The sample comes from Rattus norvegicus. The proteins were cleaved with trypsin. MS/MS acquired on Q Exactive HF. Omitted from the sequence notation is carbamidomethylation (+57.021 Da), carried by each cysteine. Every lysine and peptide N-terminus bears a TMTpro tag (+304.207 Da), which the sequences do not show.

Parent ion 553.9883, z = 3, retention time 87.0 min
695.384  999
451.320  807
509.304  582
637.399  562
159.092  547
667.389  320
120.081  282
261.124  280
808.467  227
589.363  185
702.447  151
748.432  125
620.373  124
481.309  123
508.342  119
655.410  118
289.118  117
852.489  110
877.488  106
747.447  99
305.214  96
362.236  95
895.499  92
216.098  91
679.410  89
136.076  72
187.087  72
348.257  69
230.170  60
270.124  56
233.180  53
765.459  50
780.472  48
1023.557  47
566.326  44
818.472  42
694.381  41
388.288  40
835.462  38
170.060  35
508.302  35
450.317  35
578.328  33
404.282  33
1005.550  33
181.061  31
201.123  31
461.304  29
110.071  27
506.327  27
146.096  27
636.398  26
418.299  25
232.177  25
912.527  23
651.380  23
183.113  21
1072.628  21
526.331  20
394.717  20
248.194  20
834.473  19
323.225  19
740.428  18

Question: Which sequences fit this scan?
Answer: GFWLSQWK
Confidence: 99%
Also possible: none in contention

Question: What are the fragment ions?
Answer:
695.38: b3
451.32: y1
509.30: b2
637.40: y2
159.09: Imm-W
667.39: a3
120.08: Imm-F
808.47: b4
748.43: y3-NH3
620.37: y2-NH3
481.31: a2
852.49: y4
877.49: b5-H2O
747.45: y3-H2O
305.21: whole tag
362.24: b1
895.50: b5
216.10: internal SQ
765.46: y3
780.47: a4
1023.56: b6
835.46: y4-NH3
1005.55: b6-H2O
201.12: internal LS
183.11: internal LS-H2O
834.47: y4-H2O